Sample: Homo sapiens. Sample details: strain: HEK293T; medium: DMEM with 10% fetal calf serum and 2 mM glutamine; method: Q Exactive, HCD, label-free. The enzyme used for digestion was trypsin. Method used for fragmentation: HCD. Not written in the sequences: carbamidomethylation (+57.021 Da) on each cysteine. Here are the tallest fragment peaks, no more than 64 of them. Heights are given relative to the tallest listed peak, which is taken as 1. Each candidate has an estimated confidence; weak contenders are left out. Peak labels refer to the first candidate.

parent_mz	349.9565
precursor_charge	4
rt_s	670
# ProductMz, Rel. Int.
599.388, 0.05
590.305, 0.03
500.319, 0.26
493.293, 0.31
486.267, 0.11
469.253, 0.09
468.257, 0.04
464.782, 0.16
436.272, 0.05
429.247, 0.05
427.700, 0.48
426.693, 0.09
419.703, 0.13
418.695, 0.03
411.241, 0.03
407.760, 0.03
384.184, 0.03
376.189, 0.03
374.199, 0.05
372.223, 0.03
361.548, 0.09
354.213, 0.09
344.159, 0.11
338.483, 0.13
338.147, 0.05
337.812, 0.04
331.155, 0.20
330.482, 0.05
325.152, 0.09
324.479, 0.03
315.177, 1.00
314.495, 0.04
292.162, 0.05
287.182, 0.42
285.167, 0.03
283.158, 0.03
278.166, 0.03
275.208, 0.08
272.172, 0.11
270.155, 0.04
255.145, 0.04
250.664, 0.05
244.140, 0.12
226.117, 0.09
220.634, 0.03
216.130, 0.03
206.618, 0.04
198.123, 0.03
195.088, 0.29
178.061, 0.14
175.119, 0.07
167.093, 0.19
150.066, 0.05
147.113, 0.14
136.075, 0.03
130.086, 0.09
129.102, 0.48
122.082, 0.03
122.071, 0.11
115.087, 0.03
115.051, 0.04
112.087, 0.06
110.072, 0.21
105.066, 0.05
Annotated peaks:
m/z 147.113: y1
m/z 275.208: y2
m/z 500.319: y4
m/z 250.664: y4++
m/z 599.388: y5
m/z 407.760: y7++
m/z 436.272: y8++
m/z 464.782: y9++
m/z 493.293: y10++
m/z 361.548: y11+++
m/z 244.140: b2
m/z 315.177: b3
m/z 206.618: b4++
m/z 469.253: b5
m/z 129.102: y1-H2O
m/z 130.086: y1-NH3
m/z 287.182: a3
m/z 115.051: internal GG
m/z 198.123: internal PQ-CO
m/z 226.117: internal PQ
m/z 354.213: internal PQK
m/z 372.223: internal GSKV
m/z 112.087: Imm-R-NH3
Best match: RSAPGGGSKVPQKK (99%)
Molecular formula: C59H105N21O18 | Calculated mass: 1395.7946 Da | Share of listed intensity explained: 52% | From protein: Nucleophosmin (NPM1, P06748) | Species: Homo sapiens | Precursor neutral mass: 1395.797 Da